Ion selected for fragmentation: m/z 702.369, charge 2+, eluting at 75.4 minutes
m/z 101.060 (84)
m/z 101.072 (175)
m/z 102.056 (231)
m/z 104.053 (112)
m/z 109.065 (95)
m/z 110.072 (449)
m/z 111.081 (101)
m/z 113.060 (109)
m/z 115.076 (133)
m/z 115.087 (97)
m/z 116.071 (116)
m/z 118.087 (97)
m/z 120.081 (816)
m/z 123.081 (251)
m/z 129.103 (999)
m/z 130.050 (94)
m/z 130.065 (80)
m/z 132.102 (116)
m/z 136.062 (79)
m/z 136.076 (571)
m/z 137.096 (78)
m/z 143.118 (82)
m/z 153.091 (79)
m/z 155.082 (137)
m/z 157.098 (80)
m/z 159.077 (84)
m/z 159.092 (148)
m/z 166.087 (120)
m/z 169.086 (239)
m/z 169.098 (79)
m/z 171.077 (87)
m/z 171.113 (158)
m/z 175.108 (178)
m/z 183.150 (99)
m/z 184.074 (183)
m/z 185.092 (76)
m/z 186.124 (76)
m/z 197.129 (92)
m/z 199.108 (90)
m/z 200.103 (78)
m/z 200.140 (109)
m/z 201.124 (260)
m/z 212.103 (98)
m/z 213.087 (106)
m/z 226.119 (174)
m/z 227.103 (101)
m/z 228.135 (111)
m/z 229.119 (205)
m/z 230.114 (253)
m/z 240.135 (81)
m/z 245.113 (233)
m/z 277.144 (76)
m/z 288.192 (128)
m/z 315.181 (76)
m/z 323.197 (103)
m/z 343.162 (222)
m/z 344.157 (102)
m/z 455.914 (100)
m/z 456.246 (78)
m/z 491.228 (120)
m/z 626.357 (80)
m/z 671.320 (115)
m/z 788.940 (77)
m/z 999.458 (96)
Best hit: TQNPMVTGTSVLGV - 90%
Mods: none; Molecular formula: C59H102N16O21S; Theoretical neutral mass: 1402.7126 Da; Cleavages seen: 6 of 13; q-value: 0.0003; Protein: Proteasome subunit beta type-4 (Psmb4, P99026); Location: 46-59; Observed mass: 1402.723 Da; Order not fixed by the main ion series: T1-Q2, P4-V6, T7-V11
Assigned peaks: imm. Q at 101.072, imm. M at 104.053, y1 at 118.087, y2-H2O at 157.098, y2 at 175.108, b2-H2O at 212.103, b2-NH3 at 213.087, b2 at 230.114, y3 at 288.192, b3 at 344.157, b6 at 671.320, b10-H2O at 999.458

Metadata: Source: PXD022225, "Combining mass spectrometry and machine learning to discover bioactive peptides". Sample organism: Mus musculus. Sample details: material: brain; strain: C57BL/KS; genotype: Lepr db/+; health: lean control; time: age 15 weeks. Keep in mind that nobody digested this sample with a protease before measuring it. Fragmentation mode: HCD.